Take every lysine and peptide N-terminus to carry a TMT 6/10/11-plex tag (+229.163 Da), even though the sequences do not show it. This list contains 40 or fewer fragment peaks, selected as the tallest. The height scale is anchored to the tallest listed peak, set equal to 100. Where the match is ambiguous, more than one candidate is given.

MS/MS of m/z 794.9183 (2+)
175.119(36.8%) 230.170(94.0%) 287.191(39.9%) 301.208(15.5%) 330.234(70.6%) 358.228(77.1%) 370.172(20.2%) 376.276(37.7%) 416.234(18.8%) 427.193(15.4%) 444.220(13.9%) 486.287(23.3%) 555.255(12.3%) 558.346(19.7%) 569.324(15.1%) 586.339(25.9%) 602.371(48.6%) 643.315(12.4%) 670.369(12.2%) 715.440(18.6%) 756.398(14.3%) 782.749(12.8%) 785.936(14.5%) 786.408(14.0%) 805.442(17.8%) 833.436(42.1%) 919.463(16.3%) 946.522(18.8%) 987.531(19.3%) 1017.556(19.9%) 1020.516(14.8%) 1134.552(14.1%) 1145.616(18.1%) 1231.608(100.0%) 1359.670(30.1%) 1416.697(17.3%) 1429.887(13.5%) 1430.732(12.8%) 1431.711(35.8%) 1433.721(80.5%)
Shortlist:
#1 GAPNTYLAQGPDR	firm
PTMs: only the fixed ones
Formula: C66[13C]4H110N19[15N]O22
Calculated monoisotopic mass: 1587.8208 Da
Precursor mass error: +0.8 ppm
Bonds covered: 10 of 12
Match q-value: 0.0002
From protein: NFKB inhibitor beta (NFKBIB, A0A8C0NK65)
Position in protein: 156-168
Order not shown by the fragments: G10-D12
Interpreted peaks:
175.119 y1
444.220 y4
643.315 y6
756.398 y7
919.463 y8
1020.516 y9
1134.552 y10
1231.608 y11
287.191 b1
358.228 b2
569.324 b4
670.369 b5
833.436 b6
946.522 b7
1017.556 b8
1145.616 b9
370.172 y3-NH3
427.193 y4-NH3
555.255 y5-NH3
330.234 a2
805.442 a6
786.408 p-NH3(2+)
230.170 intact tag

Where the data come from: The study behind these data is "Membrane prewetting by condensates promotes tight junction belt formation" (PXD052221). Derived from Canis lupus familiaris. Experimental condition: strain: MDCK-II. Protease: trypsin. Instrument used: Orbitrap Fusion Lumos.